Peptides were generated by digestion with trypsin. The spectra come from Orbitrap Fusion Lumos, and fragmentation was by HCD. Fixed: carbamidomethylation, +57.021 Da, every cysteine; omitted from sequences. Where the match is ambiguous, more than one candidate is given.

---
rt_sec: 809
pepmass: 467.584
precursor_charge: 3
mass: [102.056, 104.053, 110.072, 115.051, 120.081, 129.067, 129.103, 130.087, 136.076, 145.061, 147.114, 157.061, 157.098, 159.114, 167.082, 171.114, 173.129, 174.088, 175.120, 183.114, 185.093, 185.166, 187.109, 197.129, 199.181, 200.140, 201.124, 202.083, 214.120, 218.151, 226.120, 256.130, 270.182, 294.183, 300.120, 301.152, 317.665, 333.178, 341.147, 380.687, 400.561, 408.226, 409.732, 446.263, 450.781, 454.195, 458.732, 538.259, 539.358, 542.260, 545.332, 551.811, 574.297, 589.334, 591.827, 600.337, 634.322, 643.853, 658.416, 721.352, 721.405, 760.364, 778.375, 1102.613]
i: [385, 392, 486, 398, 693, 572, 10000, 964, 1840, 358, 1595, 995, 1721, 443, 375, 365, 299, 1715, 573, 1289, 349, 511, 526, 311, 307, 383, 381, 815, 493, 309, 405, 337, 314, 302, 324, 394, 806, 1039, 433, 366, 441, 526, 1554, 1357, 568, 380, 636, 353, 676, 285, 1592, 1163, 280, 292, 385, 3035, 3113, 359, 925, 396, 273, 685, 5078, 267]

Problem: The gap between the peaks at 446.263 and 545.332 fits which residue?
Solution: Between the peaks lies a gap of 99.069, matching valine (V), for which the residue mass is 99.068.

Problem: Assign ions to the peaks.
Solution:
| m/z | ion |
|---|---|
| 102.056 | imm(E) |
| 129.103 | y1-H2O+ |
| 130.087 | y1-NH3+ |
| 147.114 | y1+ |
| 174.088 | a2+ |
| 202.083 | b2+ |
| 270.182 | VLG internal |
| 300.120 | PSD internal |
| 333.178 | y3+ |
| 400.561 | y11+++ |
| 446.263 | y4+ |
| 450.781 | y8++ |
| 542.260 | PSDNK internal |
| 545.332 | y5+ |
| 551.811 | y10++ |
| 591.827 | y11-NH3++ |
| 600.337 | y11++ |
| 643.853 | y12++ |
| 658.416 | y6+ |
| 1102.613 | y10+ |

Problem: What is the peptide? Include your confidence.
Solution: NSPSDNKIVLGEK - confident